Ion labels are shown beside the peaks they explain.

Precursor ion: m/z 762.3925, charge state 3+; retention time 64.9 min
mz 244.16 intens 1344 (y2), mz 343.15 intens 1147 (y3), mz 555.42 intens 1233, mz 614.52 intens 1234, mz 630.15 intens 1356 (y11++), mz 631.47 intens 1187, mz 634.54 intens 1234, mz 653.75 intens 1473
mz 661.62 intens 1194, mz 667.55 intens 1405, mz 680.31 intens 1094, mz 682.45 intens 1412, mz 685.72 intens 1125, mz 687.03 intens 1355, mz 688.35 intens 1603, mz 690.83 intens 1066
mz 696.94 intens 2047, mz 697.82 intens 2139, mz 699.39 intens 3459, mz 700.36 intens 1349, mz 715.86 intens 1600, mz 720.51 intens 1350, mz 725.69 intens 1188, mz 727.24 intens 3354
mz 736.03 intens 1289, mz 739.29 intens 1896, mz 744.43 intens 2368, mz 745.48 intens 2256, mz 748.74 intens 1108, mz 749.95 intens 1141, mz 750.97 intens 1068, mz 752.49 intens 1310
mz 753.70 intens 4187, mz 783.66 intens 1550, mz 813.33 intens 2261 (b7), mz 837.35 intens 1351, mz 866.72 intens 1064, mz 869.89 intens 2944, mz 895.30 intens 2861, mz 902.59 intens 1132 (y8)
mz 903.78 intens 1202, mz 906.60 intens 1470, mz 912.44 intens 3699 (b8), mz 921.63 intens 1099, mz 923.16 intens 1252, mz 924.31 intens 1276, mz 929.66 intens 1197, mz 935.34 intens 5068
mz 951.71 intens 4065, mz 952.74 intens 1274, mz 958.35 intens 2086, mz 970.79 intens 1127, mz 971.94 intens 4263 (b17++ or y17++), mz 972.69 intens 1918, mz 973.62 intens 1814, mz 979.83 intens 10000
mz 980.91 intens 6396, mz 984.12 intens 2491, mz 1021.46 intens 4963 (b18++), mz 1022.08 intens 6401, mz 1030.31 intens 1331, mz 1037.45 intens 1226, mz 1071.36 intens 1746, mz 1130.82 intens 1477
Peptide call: VEDVQELVDNELGFQQVVPK
Conf.: 90%
PTMs: none | Calculated monoisotopic mass: 2284.1587 Da | Precursor mass error: -1.3 ppm | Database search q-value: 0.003 | Precursor neutral mass: 2284.156 Da

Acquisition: The sample was sourced from Homo sapiens. The peptides come from proteins digested with trypsin. Fragmentation was carried out by CID, with LTQ Orbitrap Velos as the instrument. Expect fragment mass errors of up to 0.5 m/z.